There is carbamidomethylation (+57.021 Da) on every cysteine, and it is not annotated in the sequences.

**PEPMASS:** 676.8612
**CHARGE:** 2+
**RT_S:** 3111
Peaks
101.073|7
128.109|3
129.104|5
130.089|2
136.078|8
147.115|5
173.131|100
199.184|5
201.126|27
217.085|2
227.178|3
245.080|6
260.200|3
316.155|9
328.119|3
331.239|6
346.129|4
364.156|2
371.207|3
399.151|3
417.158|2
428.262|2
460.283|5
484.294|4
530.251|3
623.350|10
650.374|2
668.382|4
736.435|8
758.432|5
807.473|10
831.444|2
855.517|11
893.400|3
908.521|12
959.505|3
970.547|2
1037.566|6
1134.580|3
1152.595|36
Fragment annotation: 173.131 = a2; 1152.595 = y10; 201.126 = b2; 908.521 = y8; 623.350 = y5; 807.473 = y7; 316.155 = b3; 136.078 = imm Y; 736.435 = y6; 245.080 = int DE; 331.239 = y3; 1037.566 = y9; 460.283 = y4; 147.115 = y1; 129.104 = y1-H2O; 346.129 = int DET; 1134.580 = y10-H2O; 328.119 = int DET-H2O; 260.200 = y2; 364.156 = int YEA; 217.085 = int DE-CO; 130.089 = y1-NH3
Proposed sequence: TVDETALYEALK
ID confidence: near certain
Modifications: none; Elemental formula: C60H97N13O22; Neutral mass: 1351.708 Da; Residues whose order the peaks leave open: T1-V2

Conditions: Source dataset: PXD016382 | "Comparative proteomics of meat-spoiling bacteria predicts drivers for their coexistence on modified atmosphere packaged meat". Conditions of this sample: material: bacterial cells; medium: meat simulation medium; time: exponential growth phase. The peptides result from digestion with trypsin. MS2 spectra: HCD, acquired on Q Exactive HF-X.